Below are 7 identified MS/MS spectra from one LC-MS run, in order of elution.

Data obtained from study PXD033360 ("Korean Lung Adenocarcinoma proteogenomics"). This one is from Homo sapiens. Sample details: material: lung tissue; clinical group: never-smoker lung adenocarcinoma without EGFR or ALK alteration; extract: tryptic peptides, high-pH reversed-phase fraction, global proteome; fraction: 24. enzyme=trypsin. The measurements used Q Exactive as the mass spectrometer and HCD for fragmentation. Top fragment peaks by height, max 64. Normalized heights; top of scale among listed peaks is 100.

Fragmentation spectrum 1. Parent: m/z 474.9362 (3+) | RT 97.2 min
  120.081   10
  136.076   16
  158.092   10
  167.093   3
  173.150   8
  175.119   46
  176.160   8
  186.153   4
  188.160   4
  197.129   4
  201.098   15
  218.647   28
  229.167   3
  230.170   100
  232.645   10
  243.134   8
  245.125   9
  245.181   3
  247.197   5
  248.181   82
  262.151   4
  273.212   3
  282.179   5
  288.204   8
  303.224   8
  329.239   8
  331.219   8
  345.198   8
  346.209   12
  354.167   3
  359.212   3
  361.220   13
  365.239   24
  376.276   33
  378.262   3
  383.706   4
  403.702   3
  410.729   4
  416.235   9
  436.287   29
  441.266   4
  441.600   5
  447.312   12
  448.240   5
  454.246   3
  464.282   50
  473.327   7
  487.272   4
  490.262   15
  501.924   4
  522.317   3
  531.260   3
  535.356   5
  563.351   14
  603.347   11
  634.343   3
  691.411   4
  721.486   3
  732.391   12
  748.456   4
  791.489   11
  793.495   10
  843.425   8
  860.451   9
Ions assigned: y1 +R (175.119), y2 +S (262.151), y3 +V (361.220), y4 +E (490.262), y5 +I (603.347), y6 +E (732.391), y7 +Q (860.451), b2 +(tmt)-PH (464.282), b2++ (232.645), b3 +V (563.351), b3++ (282.179), b4 +Q (691.411), b4++ (346.209), b5++ +E (410.729), y1-NH3 (158.092), y2-NH3 (245.125), y7-NH3 (843.425), a2 (436.287), a3 (535.356), cleaved tag (230.170)
Putative IDs:
  (tmt)-PHVQEIEVSR, high
PTMs: a TMT 6/10/11-plex tag on the N-terminus
Species: Homo sapiens

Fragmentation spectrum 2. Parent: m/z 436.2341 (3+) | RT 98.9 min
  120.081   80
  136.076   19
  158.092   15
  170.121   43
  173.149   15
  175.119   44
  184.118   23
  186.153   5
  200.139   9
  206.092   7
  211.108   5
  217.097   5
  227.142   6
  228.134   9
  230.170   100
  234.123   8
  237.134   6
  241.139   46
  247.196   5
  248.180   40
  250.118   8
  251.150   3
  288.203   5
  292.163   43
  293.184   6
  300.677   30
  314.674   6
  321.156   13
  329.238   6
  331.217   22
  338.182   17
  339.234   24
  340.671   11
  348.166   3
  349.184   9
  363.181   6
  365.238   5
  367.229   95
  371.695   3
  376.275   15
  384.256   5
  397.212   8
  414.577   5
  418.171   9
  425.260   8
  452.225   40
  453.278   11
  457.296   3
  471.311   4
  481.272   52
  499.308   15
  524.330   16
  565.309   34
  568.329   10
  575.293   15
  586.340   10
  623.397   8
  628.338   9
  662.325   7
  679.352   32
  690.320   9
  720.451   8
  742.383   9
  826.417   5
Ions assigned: y1 +R (175.119), y2 +Y (338.182), y3 +N (452.225), y4 +I (565.309), y5 +N (679.352), y6 +F (826.417), b1 +(tmt)-H (367.229), b1++ (184.118), b2 +N (481.272), b2++ (241.139), b3 +F (628.338), b3++ (314.674), b4 +N (742.383), b4++ (371.695), y1-NH3 (158.092), y2-NH3 (321.156), y5-NH3 (662.325), b4-NH3++ (363.181), a1 (339.234), a2 (453.278), NI-CO internal (200.139), NI internal (228.134), imm(F) (120.081), imm(Y) (136.076), cleaved tag (230.170)
Putative IDs:
  (tmt)-HNFNINYR, high
PTMs: a TMT 6/10/11-plex tag on the N-terminus
Species: Homo sapiens

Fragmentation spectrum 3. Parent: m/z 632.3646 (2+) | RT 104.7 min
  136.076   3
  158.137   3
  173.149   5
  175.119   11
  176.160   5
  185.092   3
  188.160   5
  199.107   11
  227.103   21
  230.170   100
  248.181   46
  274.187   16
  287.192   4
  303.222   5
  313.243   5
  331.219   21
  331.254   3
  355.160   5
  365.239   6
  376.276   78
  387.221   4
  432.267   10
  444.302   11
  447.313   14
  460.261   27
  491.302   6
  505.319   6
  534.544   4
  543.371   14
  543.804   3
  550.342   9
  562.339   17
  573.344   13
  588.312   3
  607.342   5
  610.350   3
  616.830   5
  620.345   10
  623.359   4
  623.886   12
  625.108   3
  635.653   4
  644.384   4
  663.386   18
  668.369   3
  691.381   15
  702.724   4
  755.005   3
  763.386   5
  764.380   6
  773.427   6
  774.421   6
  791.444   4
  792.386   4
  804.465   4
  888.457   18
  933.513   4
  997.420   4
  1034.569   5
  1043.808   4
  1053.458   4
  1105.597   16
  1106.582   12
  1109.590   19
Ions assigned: y1 +K(tmt) (376.276), y2 +D (491.302), y3 +E (620.345), y4 +A (691.381), y5 +L (804.465), y6 +E (933.513), b1 +(tmt)-T (331.219), b2 +E (460.261), b3 +L (573.344), b4 +A (644.384), b5 +E (773.427), b6 +D (888.457), a1 (303.222), a2 (432.267), precursor-H2O++ (623.359), cleaved tag (230.170)
Putative IDs:
  (tmt)-TELAEDK(tmt), high
PTMs: a TMT 6/10/11-plex tag on the N-terminus and a TMT 6/10/11-plex tag on K7
Species: Homo sapiens

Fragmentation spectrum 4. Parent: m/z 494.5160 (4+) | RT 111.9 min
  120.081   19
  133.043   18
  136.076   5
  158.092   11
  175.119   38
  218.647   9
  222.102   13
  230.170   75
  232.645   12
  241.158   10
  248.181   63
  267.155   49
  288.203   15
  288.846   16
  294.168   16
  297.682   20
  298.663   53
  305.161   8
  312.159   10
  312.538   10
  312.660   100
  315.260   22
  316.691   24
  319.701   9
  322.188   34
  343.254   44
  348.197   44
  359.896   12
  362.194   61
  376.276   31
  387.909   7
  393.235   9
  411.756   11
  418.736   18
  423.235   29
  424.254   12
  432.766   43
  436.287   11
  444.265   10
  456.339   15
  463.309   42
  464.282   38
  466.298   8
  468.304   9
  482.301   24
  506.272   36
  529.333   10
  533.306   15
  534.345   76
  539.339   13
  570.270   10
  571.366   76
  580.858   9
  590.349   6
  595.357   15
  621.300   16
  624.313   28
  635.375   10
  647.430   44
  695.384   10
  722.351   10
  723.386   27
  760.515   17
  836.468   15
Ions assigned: y1 +R (175.119), y2 +F (322.188), y3 +T (423.235), y4 +M(ox) (570.270), b1 +(tmt)-L (343.254), b2 +L (456.339), b3 +D (571.366), b5++ +HR (432.766), b5+++ (288.846), b6++ +V (482.301), y1-NH3 (158.092), y2-NH3 (305.161), y4-CH4SO (506.272), y5-CH4SO (621.300), y6-CH4SO (722.351), b5-NH3++ (424.254), a1 (315.260), HRV internal (393.235), imm(F) (120.081), cleaved tag (230.170)
Putative IDs:
  (tmt)-LLDHRVPQTDM(ox)TFR with an M+1 precursor, fairly high
PTMs: a TMT 6/10/11-plex tag on the N-terminus and oxidation on M11
Species: Homo sapiens

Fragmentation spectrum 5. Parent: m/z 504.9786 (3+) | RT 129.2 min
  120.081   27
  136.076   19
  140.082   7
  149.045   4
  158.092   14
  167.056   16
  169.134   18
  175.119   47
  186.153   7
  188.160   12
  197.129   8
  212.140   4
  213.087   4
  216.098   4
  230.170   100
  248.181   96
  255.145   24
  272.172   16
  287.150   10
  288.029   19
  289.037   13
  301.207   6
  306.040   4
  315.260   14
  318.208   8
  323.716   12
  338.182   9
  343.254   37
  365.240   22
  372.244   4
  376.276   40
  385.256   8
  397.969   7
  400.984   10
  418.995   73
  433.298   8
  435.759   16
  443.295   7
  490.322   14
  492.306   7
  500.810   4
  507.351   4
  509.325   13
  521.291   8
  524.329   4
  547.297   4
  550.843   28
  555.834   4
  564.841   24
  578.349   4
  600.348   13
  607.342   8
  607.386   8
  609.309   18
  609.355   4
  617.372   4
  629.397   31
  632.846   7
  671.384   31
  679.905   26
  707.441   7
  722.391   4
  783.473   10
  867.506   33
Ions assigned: y1 +R (175.119), y2 +P (272.172), y3 +L (385.256), y5 +SQ (600.348), y6 +A (671.384), y8 +PV (867.506), b1 +(tmt)-L (343.254), b2 +F (490.322), b3++ +R (323.716), b4++ +P (372.244), b7++ +VAS (500.810), b8++ +Q (564.841), y1-NH3 (158.092), y2-NH3 (255.145), b3-NH3 (629.397), b8-H2O++ (555.834), a1 (315.260), imm(F) (120.081), cleaved tag (230.170)
Putative IDs:
  (tmt)-LFRPVASQLPR, high
PTMs: a TMT 6/10/11-plex tag on the N-terminus
Species: Homo sapiens

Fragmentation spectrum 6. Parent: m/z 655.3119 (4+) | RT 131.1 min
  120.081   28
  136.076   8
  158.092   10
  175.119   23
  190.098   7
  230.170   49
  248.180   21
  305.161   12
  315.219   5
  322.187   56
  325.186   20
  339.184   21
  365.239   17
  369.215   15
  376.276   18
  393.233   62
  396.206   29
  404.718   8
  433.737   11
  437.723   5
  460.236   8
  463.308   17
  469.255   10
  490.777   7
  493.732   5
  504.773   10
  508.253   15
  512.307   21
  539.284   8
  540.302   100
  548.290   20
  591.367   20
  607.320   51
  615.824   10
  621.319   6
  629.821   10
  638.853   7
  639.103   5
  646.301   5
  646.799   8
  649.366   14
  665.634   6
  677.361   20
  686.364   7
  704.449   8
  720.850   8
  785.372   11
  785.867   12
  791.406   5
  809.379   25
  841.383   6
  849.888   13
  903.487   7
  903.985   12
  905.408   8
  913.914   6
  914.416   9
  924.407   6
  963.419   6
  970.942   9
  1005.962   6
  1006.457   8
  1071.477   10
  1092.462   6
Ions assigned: y1 +R (175.119), y2 +F (322.187), y4 +GE (508.253), y5 +V (607.320), y7 +SD (809.379), y8 +D (924.407), y9 +F (1071.477), b1 +(tmt)-Y (393.233), b2 +F (540.302), y1-NH3 (158.092), y2-NH3 (305.161), a1 (365.239), a2 (512.307), imm(F) (120.081), imm(Y) (136.076), cleaved tag (230.170)
Putative IDs:
  (tmt)-YFYNQEESVRFDSDVGEFR with an M+2 precursor, high
PTMs: a TMT 6/10/11-plex tag on the N-terminus
Species: Homo sapiens

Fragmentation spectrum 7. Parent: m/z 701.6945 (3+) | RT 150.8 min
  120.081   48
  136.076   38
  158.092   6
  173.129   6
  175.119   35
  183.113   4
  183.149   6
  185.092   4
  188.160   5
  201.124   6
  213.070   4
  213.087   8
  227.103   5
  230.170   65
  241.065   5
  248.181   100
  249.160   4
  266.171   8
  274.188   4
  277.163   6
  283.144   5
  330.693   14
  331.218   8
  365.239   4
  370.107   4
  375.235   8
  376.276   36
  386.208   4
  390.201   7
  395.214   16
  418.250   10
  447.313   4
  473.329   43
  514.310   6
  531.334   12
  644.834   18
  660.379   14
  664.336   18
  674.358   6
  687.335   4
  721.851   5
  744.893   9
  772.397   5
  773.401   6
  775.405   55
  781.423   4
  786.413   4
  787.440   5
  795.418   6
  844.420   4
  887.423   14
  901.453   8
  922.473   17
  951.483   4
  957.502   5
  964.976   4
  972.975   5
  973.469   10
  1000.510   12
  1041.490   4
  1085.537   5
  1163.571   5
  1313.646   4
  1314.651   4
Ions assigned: y1 +R (175.119), y2 +V (274.188), y3 +T (375.235), y4++ +R (266.171), y5++ +E (330.693), y6++ +E (395.214), y10++ (664.336), y11++ +D (721.851), b1 +(tmt)-T (331.218), b2 +S (418.250), b3 +L (531.334), b4 +E (660.379), b5 +D (775.405), b6 +F (922.473), b7 +Y (1085.537), b9 +LD (1313.646), y1-NH3 (158.092), y4-NH3 (514.310), y6-NH3 (772.397), y6-H2O++ (386.208), y7-NH3 (887.423), y8-NH3 (1000.510), y9-NH3 (1163.571), SL-CO internal (173.129), SL-H2O internal (183.113), SL internal (201.124), imm(F) (120.081), imm(Y) (136.076), cleaved tag (230.170), y6-NH3 isotope (773.401), b9 isotope (1314.651)
Putative IDs:
  (tmt)-TSLEDFYLDEERTVR with an M+1 precursor, high
PTMs: a TMT 6/10/11-plex tag on the N-terminus
Species: Homo sapiens